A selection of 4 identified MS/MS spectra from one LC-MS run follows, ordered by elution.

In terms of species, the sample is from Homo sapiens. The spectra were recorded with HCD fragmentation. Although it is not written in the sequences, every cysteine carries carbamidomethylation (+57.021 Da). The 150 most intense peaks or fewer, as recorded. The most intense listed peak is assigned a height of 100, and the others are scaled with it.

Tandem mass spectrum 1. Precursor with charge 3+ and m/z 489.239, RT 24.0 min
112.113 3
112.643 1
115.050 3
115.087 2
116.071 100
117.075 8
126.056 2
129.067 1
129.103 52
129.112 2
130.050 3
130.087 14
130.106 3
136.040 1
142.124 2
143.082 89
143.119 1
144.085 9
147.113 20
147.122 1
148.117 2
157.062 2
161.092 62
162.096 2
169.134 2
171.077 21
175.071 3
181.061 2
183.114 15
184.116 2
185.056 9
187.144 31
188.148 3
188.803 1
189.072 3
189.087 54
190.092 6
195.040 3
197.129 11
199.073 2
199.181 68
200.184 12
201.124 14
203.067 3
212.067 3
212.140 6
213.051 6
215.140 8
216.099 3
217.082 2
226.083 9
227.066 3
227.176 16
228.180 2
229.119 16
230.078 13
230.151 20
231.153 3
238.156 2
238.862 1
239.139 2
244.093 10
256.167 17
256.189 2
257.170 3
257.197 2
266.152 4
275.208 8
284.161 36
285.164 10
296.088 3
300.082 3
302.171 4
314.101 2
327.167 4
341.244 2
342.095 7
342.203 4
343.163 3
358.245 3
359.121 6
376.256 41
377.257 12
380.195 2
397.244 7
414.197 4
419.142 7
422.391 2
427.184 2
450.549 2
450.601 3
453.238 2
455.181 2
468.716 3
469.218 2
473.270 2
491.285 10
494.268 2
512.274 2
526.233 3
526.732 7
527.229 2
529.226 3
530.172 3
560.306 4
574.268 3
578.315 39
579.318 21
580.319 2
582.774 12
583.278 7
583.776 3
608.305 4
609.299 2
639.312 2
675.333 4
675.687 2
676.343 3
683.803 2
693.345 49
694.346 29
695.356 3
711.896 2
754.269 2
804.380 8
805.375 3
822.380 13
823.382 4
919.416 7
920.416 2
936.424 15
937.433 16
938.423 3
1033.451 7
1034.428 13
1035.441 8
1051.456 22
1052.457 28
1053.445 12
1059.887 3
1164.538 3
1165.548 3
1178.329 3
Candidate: STILDNEDSDTKK
Posterior probability: 0.99
Identified fragments: 129.103 y(1)-18, 130.087 y(1)-17, 147.113 y(1), 148.117 y(1) iso1, 161.092 a(2), 162.096 a(2) iso1, 171.077 b(2)-18, 175.071 internal-DS-28, 185.056 internal-DS-18, 187.144 internal-TI-28, 188.148 internal-TI-28 iso1, 189.087 b(2), 190.092 b(2) iso1, 197.129 internal-TI-18, 199.073 internal-DT-18, 199.181 internal-IL-28, 200.184 internal-IL-28 iso1, 201.124 internal-LD-28, 203.067 internal-DS, 212.140 internal-TK-18, 215.140 internal-TI, 216.099 internal-NE-28, 217.082 internal-DT, 226.083 internal-NE-18, 227.176 internal-IL, 228.180 internal-IL iso1, 229.119 internal-LD, 230.078 internal-DN, 230.151 internal-TK, 231.153 internal-TK iso1, 244.093 internal-NE, 257.197 y(2)-18, 275.208 y(2), 284.161 b(3)-18, 285.164 b(3)-18 iso1, 302.171 b(3), 342.203 internal-ILD, 343.163 internal-LDN, 358.245 y(3)-18, 359.121 internal-DNE, 376.256 y(3), 377.257 y(3) iso1, 397.244 b(4)-18, 419.142 internal-DSDT, 468.716 y(8)^2, 469.218 y(8)^2 iso1, 473.270 y(4)-18, 491.285 y(4), 512.274 b(5)-18, 526.233 y(9)^2, 560.306 y(5)-18, 578.315 y(5), 579.318 y(5) iso1, 580.319 y(5) iso2, 582.774 y(10)^2, 583.278 y(10)^2 iso1, 583.776 y(10)^2 iso2, 639.312 y(11)^2, 675.333 y(6)-18, 693.345 y(6), 694.346 y(6) iso1, 804.380 y(7)-18, 822.380 y(7), 823.382 y(7) iso1, 936.424 y(8), 937.433 y(8) iso1, 1033.451 y(9)-18, 1034.428 y(9)-17, 1051.456 y(9), 1052.457 y(9) iso1, 1164.538 y(10), 1165.548 y(10) iso1

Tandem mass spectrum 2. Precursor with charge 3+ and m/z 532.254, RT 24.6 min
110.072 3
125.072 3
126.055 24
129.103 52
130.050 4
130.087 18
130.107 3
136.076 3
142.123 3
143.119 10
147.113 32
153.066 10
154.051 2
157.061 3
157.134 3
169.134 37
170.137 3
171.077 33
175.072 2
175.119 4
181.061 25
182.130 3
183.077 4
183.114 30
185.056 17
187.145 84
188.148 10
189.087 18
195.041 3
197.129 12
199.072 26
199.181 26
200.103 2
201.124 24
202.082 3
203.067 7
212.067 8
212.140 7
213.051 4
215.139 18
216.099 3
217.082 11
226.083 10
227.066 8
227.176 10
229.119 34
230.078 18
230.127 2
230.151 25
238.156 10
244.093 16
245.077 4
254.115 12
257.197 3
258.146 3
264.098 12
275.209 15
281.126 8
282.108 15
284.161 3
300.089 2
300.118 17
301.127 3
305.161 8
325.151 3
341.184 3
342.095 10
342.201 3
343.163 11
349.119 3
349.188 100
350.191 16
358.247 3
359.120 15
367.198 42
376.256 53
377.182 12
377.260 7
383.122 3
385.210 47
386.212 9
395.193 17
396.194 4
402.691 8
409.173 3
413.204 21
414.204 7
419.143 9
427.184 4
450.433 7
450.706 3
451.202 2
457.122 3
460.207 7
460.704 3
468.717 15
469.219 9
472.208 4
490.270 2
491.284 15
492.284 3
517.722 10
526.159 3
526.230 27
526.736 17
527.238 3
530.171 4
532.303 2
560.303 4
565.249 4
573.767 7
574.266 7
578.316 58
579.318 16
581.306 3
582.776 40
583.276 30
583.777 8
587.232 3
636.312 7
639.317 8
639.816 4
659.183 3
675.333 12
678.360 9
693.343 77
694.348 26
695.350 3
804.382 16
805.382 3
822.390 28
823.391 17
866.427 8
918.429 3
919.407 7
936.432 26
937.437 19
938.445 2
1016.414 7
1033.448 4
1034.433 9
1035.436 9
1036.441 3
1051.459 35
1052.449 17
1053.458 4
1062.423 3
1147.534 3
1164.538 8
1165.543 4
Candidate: ESTILDNEDSDTKK
Posterior probability: 0.99
Identified fragments: 129.103 y(1)-18, 130.087 y(1)-17, 130.107 y(1)-18 iso1, 147.113 y(1), 189.087 a(2), 199.072 b(2)-18, 217.082 b(2), 257.197 y(2)-18, 275.209 y(2), 300.118 b(3)-18, 342.201 internal-ILD, 343.163 internal-LDN, 358.247 y(3)-18, 359.120 internal-DNE, 376.256 y(3), 377.260 y(3) iso1, 402.691 y(7)-18^2, 413.204 b(4)-18, 414.204 b(4)-18 iso1, 419.143 internal-DSDT, 460.207 y(8)-17^2, 468.717 y(8)^2, 469.219 y(8)^2 iso1, 472.208 internal-LDNE, 491.284 y(4), 492.284 y(4) iso1, 517.722 y(9)-17^2, 526.230 y(9)^2, 526.736 y(9)^2 iso1, 527.238 y(9)^2 iso2, 560.303 y(5)-18, 573.767 y(10)-18^2, 574.266 y(10)-18^2 iso1, 578.316 y(5), 579.318 y(5) iso1, 582.776 y(10)^2, 583.276 y(10)^2 iso1, 583.777 y(10)^2 iso2, 639.317 y(11)^2, 639.816 y(11)^2 iso1, 675.333 y(6)-18, 693.343 y(6), 694.348 y(6) iso1, 695.350 y(6) iso2, 804.382 y(7)-18, 805.382 y(7)-18 iso1, 822.390 y(7), 823.391 y(7) iso1, 918.429 y(8)-18, 919.407 y(8)-17, 936.432 y(8), 937.437 y(8) iso1, 938.445 y(8) iso2, 1033.448 y(9)-18, 1034.433 y(9)-17, 1035.436 y(9)-17 iso1, 1036.441 y(9)-17 iso2, 1051.459 y(9), 1164.538 y(10), 1165.543 y(10) iso1

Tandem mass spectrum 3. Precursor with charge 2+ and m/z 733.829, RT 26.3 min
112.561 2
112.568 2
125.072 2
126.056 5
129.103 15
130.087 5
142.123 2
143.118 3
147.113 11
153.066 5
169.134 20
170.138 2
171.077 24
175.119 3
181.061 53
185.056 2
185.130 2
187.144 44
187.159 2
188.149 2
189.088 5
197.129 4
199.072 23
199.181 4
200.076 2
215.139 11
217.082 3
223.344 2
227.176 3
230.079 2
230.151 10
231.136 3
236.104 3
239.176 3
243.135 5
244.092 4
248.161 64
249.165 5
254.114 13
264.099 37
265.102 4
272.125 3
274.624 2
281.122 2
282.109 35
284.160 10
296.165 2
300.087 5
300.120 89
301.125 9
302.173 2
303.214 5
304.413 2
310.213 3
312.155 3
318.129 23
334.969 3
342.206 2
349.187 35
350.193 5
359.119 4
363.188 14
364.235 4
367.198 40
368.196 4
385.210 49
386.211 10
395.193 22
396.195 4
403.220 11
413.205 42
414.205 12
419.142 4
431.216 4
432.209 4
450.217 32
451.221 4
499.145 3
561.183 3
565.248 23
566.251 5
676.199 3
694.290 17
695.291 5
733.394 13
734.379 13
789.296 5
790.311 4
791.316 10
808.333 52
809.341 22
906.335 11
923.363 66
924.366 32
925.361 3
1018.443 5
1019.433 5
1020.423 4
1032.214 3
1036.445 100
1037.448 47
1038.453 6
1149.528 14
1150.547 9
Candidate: ESTILDNEDSDTK
Posterior probability: 0.99
Identified fragments: 129.103 y(1)-18, 130.087 y(1)-17, 147.113 y(1), 187.144 internal-TI-28, 188.149 internal-TI-28 iso1, 189.088 a(2), 197.129 internal-TI-18, 199.072 b(2)-18, 199.181 internal-IL-28, 200.076 b(2)-18 iso1, 215.139 internal-TI, 217.082 b(2), 227.176 internal-IL, 230.079 internal-DN, 230.151 y(2)-18, 231.136 y(2)-17, 244.092 internal-NE, 248.161 y(2), 249.165 y(2) iso1, 284.160 internal-STI-18, 300.120 b(3)-18, 301.125 b(3)-18 iso1, 302.173 internal-STI, 318.129 b(3), 342.206 internal-ILD, 359.119 internal-DNE, 363.188 y(3), 403.220 a(4), 413.205 b(4)-18, 414.205 b(4)-18 iso1, 419.142 internal-DSDT, 431.216 b(4), 432.209 y(4)-18, 450.217 y(4), 451.221 y(4) iso1, 565.248 y(5), 566.251 y(5) iso1, 694.290 y(6), 695.291 y(6) iso1, 808.333 y(7), 809.341 y(7) iso1, 906.335 y(8)-17, 923.363 y(8), 924.366 y(8) iso1, 925.361 y(8) iso2, 1018.443 y(9)-18, 1036.445 y(9), 1037.448 y(9) iso1, 1038.453 y(9) iso2, 1149.528 y(10)

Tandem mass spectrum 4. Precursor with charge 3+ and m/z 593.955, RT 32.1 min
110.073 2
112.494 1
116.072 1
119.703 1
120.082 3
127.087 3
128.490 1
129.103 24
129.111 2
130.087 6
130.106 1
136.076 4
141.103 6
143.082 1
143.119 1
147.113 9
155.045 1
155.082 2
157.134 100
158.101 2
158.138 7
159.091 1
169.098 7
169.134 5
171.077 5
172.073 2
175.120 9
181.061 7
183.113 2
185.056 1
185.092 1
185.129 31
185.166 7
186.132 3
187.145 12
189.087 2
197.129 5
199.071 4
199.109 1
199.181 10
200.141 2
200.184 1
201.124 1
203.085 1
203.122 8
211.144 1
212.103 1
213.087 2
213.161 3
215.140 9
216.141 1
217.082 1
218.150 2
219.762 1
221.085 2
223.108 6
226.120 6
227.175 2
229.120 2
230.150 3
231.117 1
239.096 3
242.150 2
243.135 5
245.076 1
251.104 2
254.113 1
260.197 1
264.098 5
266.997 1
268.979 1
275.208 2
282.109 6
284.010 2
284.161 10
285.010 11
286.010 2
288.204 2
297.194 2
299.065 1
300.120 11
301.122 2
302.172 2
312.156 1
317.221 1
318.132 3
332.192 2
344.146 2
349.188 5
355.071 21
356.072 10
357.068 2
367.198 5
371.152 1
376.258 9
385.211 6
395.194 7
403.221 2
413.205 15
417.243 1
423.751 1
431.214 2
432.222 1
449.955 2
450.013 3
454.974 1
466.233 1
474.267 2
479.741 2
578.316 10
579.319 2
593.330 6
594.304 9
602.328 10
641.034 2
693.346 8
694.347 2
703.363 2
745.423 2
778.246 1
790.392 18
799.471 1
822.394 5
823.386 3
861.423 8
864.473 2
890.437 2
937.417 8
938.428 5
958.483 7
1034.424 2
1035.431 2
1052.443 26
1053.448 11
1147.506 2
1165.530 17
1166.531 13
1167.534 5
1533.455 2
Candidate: ALESTILDN[+0.9840]EDSDTKK
Posterior probability: 0.99
Identified fragments: 129.103 y(1)-18, 130.087 y(1)-17, 130.106 y(1)-18 iso1, 147.113 y(1), 157.134 a(2), 158.138 a(2) iso1, 185.129 b(2), 186.132 b(2) iso1, 275.208 y(2), 284.161 internal-STI-18, 300.120 internal-EST-18, 301.122 internal-EST-18 iso1, 302.172 internal-STI, 318.132 internal-EST, 344.146 internal-LDN[+0.9840], 376.258 y(3), 431.214 internal-LEST, 578.316 y(5), 579.319 y(5) iso1, 693.346 y(6), 694.347 y(6) iso1, 822.394 y(7), 890.437 prec^2, 937.417 y(8), 938.428 y(8) iso1, 958.483 b(9), 1034.424 y(9)-18, 1035.431 y(9)-18 iso1, 1052.443 y(9), 1053.448 y(9) iso1, 1147.506 y(10)-18, 1165.530 y(10), 1166.531 y(10) iso1, 1167.534 y(10) iso2